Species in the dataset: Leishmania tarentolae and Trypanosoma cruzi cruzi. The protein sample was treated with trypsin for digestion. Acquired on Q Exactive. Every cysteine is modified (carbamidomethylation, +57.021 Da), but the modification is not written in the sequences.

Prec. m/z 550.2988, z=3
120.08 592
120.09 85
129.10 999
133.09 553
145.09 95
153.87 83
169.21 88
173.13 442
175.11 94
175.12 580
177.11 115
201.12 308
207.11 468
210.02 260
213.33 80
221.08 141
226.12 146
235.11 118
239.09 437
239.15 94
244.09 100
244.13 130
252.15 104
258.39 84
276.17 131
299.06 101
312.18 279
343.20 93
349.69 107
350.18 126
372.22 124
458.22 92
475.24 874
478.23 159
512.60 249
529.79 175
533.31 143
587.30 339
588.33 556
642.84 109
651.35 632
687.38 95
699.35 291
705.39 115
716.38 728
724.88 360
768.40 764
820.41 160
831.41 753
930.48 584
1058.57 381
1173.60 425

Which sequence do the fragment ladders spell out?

For precursor m/z 550.2988 and charge 3+: neutral mass 1647.875 Da.

With water plus a proton (19.018) as the starting point, the y ladder from the C-terminus reads:
y1 175.12: +156.10 = R
y2 312.18: +137.06 = H
y3 475.24: +163.06 = Y
y4 588.33: +113.09 = L/I
y5 716.38: +128.05 = Q
y6 831.41: +115.03 = D
y7 930.48: +99.07 = V
y8 1058.57: +128.09 = K
y9 1173.60: +115.03 = D
MH+ - last y ion: 475.28 = an unresolved gap

Partial sequence: <gap 475.28>DKVDQLYHR. Each L may be isoleucine.

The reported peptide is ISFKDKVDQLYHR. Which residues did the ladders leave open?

ISFK accounts for the 475.28 gap (calc. 475.279).
Whole peptide: calculated 1647.873 Da, measured 1647.875.

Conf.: firm, 99%
Identified fragments: 175.12 [y1] | 312.18 [y2] | 475.24 [y3] | 588.33 [y4] | 716.38 [y5] | 831.41 [y6] | 930.48 [y7] | 1058.57 [y8] | 529.79 [y8++] | 1173.60 [y9] | 587.30 [y9++] | 651.35 [y10++] | 724.88 [y11++] | 768.40 [y12++] | 512.60 [y12+++] | 201.12 [b2] | 458.22 [y3-NH3] | 699.35 [y5-NH3] | 350.18 [y5-NH3++] | 642.84 [y10-NH3++] | 173.13 [a2] | 207.11 [int(SF-CO)] | 235.11 [int(SF)] | 244.09 [int(DQ)] | 244.13 [int(KD)] | 276.17 [int(FK)] | 343.20 [int(DKV)] | 372.22 [int(KDK)] | 478.23 [int(SFKD)] | 120.08 [F immonium]